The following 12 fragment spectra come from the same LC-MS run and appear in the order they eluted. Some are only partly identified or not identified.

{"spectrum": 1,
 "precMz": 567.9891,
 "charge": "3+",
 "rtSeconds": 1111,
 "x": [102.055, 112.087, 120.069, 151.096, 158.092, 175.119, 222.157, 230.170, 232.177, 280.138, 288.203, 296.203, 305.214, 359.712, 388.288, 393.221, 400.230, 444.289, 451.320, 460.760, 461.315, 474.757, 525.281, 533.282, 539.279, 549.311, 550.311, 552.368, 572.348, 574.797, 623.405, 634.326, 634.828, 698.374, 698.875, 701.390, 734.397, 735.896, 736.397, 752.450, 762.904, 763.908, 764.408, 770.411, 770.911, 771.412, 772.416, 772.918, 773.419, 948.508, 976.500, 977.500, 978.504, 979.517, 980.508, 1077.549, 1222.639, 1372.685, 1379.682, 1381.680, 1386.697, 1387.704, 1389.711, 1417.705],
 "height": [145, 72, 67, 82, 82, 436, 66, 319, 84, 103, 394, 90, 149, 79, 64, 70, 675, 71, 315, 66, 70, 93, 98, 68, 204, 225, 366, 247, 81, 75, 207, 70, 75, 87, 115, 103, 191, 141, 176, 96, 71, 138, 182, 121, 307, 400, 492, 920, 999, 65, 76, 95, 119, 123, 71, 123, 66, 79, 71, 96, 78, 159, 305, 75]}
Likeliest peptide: (tmtpro)-RQETEEATK(tmtpro) at M+2 (99%)
Peaks accounted for: 451.320 [y1], 552.368 [y2], 623.405 [y3], 752.450 [y4], 461.315 [b1], 359.712 [b3^2], 948.508 [b5], 474.757 [b5^2], 1077.549 [b6], 539.279 [b6^2], 574.797 [b7^2], 572.348 [b2-17], 701.390 [b3-17], 102.055 [imm(E)], 112.087 [imm(R-17)], 305.214 [cleaved tag]

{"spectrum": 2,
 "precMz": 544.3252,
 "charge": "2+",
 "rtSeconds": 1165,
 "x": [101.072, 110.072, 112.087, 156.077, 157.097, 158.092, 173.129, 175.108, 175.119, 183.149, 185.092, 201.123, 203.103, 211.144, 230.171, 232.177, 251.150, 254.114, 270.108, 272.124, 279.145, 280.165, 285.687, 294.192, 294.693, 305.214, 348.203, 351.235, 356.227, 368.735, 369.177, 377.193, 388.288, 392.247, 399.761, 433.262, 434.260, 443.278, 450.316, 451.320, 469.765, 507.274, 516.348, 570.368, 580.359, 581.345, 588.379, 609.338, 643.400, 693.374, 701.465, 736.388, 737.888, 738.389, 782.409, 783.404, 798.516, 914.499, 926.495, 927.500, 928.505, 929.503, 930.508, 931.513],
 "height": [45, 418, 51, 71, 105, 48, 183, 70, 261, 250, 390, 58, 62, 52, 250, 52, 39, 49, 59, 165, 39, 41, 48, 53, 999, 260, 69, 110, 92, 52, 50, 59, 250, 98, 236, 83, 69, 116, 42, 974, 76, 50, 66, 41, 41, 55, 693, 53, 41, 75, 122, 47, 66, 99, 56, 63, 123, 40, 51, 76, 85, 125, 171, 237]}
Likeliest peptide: TTSPIHK(tmtpro) (99%)
Peaks accounted for: 451.320 [y1], 588.379 [y2], 701.465 [y3], 798.516 [y4], 399.761 [y4^2], 443.278 [y5^2], 203.103 [b2], 570.368 [y2-18], 185.092 [b2-18], 272.124 [b3-18], 369.177 [b4-18], 175.108 [a2], 348.203 [PIH internal], 110.072 [imm(H)], 305.214 [cleaved tag]

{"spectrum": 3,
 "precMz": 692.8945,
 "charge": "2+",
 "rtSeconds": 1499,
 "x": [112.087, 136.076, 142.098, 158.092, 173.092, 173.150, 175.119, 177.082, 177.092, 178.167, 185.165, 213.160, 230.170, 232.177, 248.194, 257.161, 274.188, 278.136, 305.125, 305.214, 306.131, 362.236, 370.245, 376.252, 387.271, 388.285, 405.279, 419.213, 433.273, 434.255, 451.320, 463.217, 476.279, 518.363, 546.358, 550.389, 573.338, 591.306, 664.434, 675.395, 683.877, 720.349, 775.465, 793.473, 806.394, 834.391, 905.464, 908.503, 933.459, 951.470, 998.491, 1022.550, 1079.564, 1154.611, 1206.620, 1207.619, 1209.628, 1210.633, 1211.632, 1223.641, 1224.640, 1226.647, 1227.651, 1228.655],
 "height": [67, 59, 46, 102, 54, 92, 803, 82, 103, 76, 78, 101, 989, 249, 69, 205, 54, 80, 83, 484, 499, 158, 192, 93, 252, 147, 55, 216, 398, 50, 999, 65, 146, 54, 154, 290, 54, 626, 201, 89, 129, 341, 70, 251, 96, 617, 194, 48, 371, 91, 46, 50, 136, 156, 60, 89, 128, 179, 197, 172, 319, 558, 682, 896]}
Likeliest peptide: (tmtpro)-GNDENVK(tmtpro) at M+1 (99%)
Peaks accounted for: 451.320 [y1], 550.389 [y2], 664.434 [y3], 793.473 [y4], 908.503 [y5], 1022.550 [y6], 362.236 [b1], 476.279 [b2], 591.306 [b3], 720.349 [b4], 834.391 [b5], 933.459 [b6], 775.465 [y4-18], 806.394 [a5], 905.464 [a6], 683.877 [parent-17^2], 305.214 [cleaved tag]

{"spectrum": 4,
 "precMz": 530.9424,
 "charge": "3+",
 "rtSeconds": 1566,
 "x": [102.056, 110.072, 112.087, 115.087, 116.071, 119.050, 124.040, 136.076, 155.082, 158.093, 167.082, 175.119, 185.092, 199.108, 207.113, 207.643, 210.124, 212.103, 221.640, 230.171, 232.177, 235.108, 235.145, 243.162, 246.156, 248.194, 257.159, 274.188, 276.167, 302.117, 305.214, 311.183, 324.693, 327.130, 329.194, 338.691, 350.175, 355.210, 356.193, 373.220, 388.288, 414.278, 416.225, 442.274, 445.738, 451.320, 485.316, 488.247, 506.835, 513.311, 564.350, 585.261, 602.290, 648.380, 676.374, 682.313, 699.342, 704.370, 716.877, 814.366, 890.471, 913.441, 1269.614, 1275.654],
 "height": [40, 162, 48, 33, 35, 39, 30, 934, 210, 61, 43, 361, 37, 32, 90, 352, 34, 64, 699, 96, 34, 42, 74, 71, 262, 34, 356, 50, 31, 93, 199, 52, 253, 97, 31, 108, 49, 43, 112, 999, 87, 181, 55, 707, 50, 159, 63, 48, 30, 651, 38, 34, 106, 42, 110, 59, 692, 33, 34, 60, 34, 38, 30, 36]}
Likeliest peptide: (tmtpro)-HAYVDPNDPTR at M+2 (99%)
Peaks accounted for: 175.119 [y1], 276.167 [y2], 373.220 [y3], 488.247 [y4], 602.290 [y5], 699.342 [y6], 350.175 [y6^2], 814.366 [y7], 913.441 [y8], 442.274 [b1], 221.640 [b1^2], 513.311 [b2], 257.159 [b2^2], 676.374 [b3], 338.691 [b3^2], 890.471 [b5], 445.738 [b5^2], 158.093 [y1-17], 355.210 [y3-18], 356.193 [y3-17], 585.261 [y5-17], 682.313 [y6-17], 414.278 [a1], 485.316 [a2], 648.380 [a3], 199.108 [PT internal], 207.113 [AY-28 internal], 212.103 [PN internal], 235.108 [AY internal], 327.130 [DPN internal], 110.072 [imm(H)], 112.087 [imm(R-17)], 136.076 [imm(Y)], 305.214 [cleaved tag]

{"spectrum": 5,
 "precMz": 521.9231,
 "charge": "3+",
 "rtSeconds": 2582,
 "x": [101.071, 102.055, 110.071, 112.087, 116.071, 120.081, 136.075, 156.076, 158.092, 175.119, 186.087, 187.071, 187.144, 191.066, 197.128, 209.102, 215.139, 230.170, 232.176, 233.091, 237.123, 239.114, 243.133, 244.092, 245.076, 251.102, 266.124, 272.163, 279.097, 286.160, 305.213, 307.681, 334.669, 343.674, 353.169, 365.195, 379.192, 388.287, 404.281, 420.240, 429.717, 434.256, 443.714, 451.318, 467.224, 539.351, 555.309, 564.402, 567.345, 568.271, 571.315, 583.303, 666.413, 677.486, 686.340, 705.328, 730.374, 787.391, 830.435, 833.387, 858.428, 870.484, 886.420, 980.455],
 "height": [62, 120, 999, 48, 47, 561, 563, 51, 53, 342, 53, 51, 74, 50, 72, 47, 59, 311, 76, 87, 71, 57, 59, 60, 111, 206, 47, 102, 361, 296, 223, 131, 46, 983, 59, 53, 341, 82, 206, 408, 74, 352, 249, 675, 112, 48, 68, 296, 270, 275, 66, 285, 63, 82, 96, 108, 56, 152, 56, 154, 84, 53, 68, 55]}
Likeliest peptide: (tmtpro)-DYFGAHTYER at M+1 (99%)
Peaks accounted for: 175.119 [y1], 467.224 [y3], 568.271 [y4], 705.328 [y5], 353.169 [y5^2], 833.387 [y7], 980.455 [y8], 420.240 [b1], 583.303 [b2], 730.374 [b3], 787.391 [b4], 858.428 [b5], 158.092 [y1-17], 555.309 [a2], 830.435 [a5], 266.124 [GAH internal], 102.055 [imm(E)], 110.071 [imm(H)], 112.087 [imm(R-17)], 120.081 [imm(F)], 136.075 [imm(Y)], 305.213 [cleaved tag]

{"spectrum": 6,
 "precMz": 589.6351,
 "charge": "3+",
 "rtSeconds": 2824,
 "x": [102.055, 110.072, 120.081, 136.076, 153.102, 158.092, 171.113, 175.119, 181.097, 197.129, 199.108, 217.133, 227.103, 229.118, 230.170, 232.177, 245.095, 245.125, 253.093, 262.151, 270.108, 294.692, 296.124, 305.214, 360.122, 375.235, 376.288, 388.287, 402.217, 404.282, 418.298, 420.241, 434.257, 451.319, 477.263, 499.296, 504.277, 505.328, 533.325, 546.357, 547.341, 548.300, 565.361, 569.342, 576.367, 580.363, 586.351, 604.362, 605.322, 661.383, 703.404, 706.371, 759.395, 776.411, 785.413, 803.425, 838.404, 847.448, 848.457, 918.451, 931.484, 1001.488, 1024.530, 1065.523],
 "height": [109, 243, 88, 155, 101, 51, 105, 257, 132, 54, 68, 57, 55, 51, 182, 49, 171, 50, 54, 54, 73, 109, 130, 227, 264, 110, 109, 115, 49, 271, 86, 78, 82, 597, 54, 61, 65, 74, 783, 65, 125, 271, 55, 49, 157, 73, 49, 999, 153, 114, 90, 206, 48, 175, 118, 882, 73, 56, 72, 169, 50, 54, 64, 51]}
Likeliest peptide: (tmtpro)-VEAPM(ox)DPTTELSR at M+1 (99%)
Peaks accounted for: 175.119 [y1], 262.151 [y2], 375.235 [y3], 504.277 [y4], 605.322 [y5], 706.371 [y6], 803.425 [y7], 402.217 [y7^2], 918.451 [y8], 404.282 [b1], 533.325 [b2], 604.362 [b3], 848.457 [b5], 158.092 [y1-17], 245.125 [y2-17], 785.413 [y7-18], 1001.488 [y9-64], 586.351 [b3-18], 376.288 [a1], 505.328 [a2], 576.367 [a3], 171.113 [PT-28 internal], 181.097 [PT-18 internal], 199.108 [PT internal], 245.095 [PM(ox) internal], 360.122 [PM(ox)D internal], 102.055 [imm(E)], 305.214 [cleaved tag]

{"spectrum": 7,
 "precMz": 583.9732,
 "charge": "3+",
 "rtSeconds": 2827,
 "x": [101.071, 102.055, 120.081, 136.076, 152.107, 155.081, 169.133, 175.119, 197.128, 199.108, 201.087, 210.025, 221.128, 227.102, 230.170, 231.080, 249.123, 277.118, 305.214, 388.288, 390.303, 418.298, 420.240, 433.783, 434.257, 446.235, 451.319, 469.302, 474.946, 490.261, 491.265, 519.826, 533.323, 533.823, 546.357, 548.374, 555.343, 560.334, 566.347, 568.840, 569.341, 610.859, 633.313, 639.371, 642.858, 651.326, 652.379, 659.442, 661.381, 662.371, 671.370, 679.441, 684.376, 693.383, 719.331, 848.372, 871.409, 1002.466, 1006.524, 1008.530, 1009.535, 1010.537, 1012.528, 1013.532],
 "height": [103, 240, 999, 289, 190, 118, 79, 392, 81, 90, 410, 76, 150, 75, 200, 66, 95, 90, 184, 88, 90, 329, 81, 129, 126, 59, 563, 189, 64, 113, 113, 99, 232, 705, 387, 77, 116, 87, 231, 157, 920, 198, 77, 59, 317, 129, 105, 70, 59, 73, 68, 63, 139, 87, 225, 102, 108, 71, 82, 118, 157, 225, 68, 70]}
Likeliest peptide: (tmtpro)-IQISGPEGSEEAAR at M+2 (80%)
Peaks accounted for: 175.119 [y1], 446.235 [y4], 719.331 [y7], 848.372 [y8], 418.298 [b1], 546.357 [b2], 659.442 [b3], 390.303 [a1], 101.071 [imm(Q)], 102.055 [imm(E)], 305.214 [cleaved tag]

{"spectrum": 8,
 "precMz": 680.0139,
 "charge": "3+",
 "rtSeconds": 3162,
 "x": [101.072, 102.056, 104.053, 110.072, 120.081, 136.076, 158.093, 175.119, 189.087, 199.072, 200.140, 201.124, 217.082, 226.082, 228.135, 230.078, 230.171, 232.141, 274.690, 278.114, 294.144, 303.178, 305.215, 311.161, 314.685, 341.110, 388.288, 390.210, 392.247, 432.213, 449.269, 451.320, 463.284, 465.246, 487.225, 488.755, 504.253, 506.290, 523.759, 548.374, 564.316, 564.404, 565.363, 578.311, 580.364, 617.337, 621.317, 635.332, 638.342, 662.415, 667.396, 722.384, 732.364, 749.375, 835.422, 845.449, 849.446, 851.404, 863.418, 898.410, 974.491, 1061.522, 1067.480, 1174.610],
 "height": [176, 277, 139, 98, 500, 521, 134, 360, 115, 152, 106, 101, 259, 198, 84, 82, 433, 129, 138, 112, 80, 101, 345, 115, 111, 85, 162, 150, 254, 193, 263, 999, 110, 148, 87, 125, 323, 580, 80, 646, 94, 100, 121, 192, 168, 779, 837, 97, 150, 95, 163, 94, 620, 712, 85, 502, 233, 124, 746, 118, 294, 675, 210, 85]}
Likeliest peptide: (tmtpro)-SGGDQNLSELDINSAGR at M+1 (99%)
Peaks accounted for: 175.119 [y1], 232.141 [y2], 303.178 [y3], 390.210 [y4], 504.253 [y5], 617.337 [y6], 732.364 [y7], 845.449 [y8], 974.491 [y9], 1061.522 [y10], 1174.610 [y11], 392.247 [b1], 449.269 [b2], 506.290 [b3], 621.317 [b4], 749.375 [b5], 863.418 [b6], 158.093 [y1-17], 487.225 [y5-17], 835.422 [a6], 189.087 [SE-28 internal], 199.072 [SE-18 internal], 200.140 [NL-28 internal], 201.124 [LS internal], 217.082 [SE internal], 228.135 [NL internal], 230.078 [GGD internal], 101.072 [imm(Q)], 102.056 [imm(E)], 305.215 [cleaved tag]

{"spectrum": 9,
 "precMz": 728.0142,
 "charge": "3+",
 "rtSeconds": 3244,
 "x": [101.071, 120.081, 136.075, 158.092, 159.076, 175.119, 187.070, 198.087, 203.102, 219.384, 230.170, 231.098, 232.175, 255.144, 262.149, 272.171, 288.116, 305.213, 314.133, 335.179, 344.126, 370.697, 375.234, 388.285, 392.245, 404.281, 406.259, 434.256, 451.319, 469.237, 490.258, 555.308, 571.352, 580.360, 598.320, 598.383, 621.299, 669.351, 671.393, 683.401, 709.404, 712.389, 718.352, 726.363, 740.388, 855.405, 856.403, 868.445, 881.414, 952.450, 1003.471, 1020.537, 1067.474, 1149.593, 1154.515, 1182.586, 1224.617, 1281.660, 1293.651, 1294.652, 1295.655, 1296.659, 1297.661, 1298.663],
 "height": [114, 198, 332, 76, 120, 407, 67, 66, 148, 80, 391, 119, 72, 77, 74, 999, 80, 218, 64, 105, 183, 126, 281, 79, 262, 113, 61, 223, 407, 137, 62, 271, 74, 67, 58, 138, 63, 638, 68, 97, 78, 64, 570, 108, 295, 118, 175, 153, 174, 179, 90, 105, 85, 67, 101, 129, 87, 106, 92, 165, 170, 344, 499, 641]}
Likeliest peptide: (tmtpro)-SYNAQSASDAYPMDISR at M+2 (99%)
Peaks accounted for: 175.119 [y1], 262.149 [y2], 375.234 [y3], 490.258 [y4], 621.299 [y5], 718.352 [y6], 881.414 [y7], 952.450 [y8], 1067.474 [y9], 1154.515 [y10], 392.245 [b1], 555.308 [b2], 669.351 [b3], 740.388 [b4], 868.445 [b5], 158.092 [y1-17], 712.389 [a4], 344.126 [PMD internal], 101.071 [imm(Q)], 136.075 [imm(Y)], 305.213 [cleaved tag]

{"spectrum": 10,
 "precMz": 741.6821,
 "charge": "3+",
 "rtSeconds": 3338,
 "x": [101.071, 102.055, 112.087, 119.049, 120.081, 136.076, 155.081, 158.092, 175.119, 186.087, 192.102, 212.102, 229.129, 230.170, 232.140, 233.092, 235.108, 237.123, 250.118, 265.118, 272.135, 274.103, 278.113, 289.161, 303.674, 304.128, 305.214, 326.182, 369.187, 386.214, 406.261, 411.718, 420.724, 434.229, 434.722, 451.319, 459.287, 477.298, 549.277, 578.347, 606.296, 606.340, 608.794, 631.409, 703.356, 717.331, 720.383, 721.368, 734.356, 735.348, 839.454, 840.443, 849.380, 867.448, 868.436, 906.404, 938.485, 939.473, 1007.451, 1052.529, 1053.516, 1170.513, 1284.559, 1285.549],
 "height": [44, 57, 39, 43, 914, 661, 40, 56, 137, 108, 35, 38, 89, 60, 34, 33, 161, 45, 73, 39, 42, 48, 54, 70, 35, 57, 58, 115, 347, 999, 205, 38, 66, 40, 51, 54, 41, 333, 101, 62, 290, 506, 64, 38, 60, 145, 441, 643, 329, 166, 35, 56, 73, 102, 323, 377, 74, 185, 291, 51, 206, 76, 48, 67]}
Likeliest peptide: (tmtpro)-TAEN(deam)FANYTGDQGYPGGR (90%) or (tmtpro)-TAENFAN(deam)YTGDQGYPGGR (5%)
The peaks do not settle the modification site.
Peaks accounted for under the best match: 175.119 [y1], 232.140 [y2], 289.161 [y3], 386.214 [y4], 549.277 [y5], 606.296 [y6], 734.356 [y7], 849.380 [y8], 906.404 [y9], 1007.451 [y10], 1170.513 [y11], 1284.559 [y12], 406.261 [b1], 477.298 [b2], 606.340 [b3], 721.368 [b4], 868.436 [b5], 939.473 [b6], 1053.516 [b7], 158.092 [y1-17], 272.135 [y3-17], 369.187 [y4-17], 717.331 [y7-17], 459.287 [b2-18], 703.356 [b4-18], 578.347 [a3], 840.443 [a5], 155.081 [PG internal], 186.087 [AN internal], 212.102 [PGG internal], 237.123 [YT-28 internal], 250.118 [NY-28 internal], 265.118 [YT internal], 274.103 [TGD internal], 278.113 [NY internal], 101.071 [imm(Q)], 102.055 [imm(E)], 112.087 [imm(R-17)], 120.081 [imm(F)], 136.076 [imm(Y)], 305.214 [cleaved tag]

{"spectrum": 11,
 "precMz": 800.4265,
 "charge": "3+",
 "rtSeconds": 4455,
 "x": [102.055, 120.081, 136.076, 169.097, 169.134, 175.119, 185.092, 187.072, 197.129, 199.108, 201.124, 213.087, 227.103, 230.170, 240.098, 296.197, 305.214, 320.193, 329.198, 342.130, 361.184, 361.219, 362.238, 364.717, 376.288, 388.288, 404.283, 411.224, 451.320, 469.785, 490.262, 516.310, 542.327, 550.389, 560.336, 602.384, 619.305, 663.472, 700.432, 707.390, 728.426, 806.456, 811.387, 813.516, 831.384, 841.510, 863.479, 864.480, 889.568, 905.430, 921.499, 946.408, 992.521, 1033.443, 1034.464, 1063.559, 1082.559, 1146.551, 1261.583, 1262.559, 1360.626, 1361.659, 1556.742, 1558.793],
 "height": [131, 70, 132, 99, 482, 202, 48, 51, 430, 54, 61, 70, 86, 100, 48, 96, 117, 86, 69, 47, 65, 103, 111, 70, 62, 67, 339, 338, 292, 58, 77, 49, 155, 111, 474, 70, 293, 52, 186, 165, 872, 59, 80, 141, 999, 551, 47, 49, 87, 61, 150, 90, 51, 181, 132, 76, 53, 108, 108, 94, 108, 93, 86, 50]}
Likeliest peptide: (tmtpro)-GPTPAIPVVDLSDPDEESVR at M+2 (99%)
Peaks accounted for: 175.119 [y1], 361.219 [y3], 490.262 [y4], 619.305 [y5], 831.384 [y7], 946.408 [y8], 1033.443 [y9], 1360.626 [y12], 1556.742 [y14], 362.238 [b1], 560.336 [b3], 728.426 [b5], 841.510 [b6], 542.327 [b3-18], 700.432 [a5], 813.516 [a6], 169.097 [PA internal], 169.134 [PV-28 internal], 185.092 [DP-28 internal], 197.129 [PV internal], 199.108 [PT internal], 201.124 [LS internal], 213.087 [DP internal], 296.197 [PVV internal], 342.130 [PDE internal], 411.224 [PVVD internal], 102.055 [imm(E)], 305.214 [cleaved tag]

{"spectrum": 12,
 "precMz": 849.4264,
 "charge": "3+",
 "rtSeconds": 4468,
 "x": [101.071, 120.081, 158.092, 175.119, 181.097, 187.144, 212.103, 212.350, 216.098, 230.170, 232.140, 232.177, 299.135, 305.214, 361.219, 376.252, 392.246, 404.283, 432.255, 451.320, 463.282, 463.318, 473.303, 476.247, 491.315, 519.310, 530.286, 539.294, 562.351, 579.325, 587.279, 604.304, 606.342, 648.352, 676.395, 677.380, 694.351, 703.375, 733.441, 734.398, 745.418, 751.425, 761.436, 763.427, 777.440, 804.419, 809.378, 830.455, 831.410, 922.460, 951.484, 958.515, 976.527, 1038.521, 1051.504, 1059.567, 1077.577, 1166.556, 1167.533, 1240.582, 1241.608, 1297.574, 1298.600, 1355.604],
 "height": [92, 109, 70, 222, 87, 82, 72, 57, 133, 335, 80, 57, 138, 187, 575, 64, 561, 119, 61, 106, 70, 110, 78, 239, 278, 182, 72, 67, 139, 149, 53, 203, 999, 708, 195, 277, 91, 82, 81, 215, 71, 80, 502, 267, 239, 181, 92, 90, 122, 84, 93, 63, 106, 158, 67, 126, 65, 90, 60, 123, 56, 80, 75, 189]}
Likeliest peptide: (tmtpro)-VDEISQTIDSDSFTVQN(deam)SVR at M+1 (90%)
Peaks accounted for: 175.119 [y1], 361.219 [y3], 476.247 [y4], 604.304 [y5], 703.375 [y6], 804.419 [y7], 951.484 [y8], 1038.521 [y9], 1240.582 [y11], 1355.604 [y12], 404.283 [b1], 519.310 [b2], 648.352 [b3], 761.436 [b4], 976.527 [b6], 1077.577 [b7], 158.092 [y1-17], 587.279 [y5-17], 830.455 [b5-18], 958.515 [b6-18], 1059.567 [b7-18], 491.315 [a2], 733.441 [a4], 216.098 [SQ internal], 101.071 [imm(Q)], 120.081 [imm(F)], 305.214 [cleaved tag]

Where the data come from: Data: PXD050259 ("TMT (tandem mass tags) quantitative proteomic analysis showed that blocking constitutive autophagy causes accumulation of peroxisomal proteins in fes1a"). The specimen is from Arabidopsis thaliana. Sample conditions: material: seedlings; medium: MS solid medium. Digest: trypsin. Setup: Q Exactive HF, HCD.